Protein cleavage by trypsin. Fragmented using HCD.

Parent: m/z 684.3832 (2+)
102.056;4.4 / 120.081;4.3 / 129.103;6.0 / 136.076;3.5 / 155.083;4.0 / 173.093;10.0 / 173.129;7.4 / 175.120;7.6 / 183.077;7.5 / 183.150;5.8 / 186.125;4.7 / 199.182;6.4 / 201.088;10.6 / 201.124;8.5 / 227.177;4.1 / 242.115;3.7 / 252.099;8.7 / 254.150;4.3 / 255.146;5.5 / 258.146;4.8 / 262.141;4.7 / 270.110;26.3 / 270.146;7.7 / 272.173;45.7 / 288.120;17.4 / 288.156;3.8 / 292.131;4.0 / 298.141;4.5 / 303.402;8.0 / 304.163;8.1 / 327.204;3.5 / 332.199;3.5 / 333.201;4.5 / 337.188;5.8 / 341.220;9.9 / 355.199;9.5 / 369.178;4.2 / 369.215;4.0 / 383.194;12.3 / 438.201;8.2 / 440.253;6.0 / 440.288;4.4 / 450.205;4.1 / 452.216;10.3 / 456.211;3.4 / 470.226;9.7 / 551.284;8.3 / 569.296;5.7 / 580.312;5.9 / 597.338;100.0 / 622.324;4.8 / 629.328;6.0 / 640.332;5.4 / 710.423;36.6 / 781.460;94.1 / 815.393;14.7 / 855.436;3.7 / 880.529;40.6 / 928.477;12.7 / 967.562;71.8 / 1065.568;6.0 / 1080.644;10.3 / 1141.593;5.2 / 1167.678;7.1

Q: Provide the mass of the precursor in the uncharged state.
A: First m/z − 1.00728, then × 2: 1366.752 Da.

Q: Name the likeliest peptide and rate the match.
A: EASLSVALPVEPR
Estimated confidence: firm, 99%
Also possible: -

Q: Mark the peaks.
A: a1 102.056, a2 173.093, internal SL-CO 173.129, y1 175.120, b2-H2O 183.077, b2 201.088, internal SL 201.124, y2-NH3 255.146, internal SVA 258.146, b3-H2O 270.110, internal SLS-H2O 270.146, y2 272.173, b3 288.120, internal SLS 288.156, b4-H2O 383.194, b5-H2O 470.226, b6-H2O 569.296, y5-NH3 580.312, y5 597.338, b7-H2O 640.332, y6 710.423, y7 781.460, y8 880.529, y10 1080.644, y11 1167.678

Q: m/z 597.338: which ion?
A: The peak at m/z 597.338 belongs to y5, i.e. the last 5 residues (PVEPR), charge 1+.

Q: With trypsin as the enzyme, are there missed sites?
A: No.

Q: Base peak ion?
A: m/z 597.338 corresponds to y5, i.e. the last 5 residues (PVEPR), charge 1+.